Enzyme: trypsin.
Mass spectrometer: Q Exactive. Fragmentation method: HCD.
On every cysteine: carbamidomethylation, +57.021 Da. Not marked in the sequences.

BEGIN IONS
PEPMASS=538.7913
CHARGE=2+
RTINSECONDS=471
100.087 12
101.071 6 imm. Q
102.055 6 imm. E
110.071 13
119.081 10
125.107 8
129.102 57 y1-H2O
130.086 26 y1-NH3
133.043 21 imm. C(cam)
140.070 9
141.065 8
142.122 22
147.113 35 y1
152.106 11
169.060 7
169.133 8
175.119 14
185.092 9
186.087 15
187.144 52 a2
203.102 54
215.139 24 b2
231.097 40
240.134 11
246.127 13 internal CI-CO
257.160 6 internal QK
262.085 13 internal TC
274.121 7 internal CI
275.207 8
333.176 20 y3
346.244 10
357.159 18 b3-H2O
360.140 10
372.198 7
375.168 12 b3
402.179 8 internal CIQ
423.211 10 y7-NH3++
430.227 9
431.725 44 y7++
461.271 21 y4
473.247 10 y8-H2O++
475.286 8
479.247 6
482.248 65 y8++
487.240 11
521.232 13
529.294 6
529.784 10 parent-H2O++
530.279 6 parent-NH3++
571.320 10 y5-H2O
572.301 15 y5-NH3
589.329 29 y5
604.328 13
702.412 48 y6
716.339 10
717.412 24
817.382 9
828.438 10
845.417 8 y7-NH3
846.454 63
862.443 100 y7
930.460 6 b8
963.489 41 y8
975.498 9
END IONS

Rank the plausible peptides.
LTCIQKGEK
ID confidence: 0.99

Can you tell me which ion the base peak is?
At m/z 862.443: y7, corresponding to the last 7 residues (CIQKGEK), charge 1+.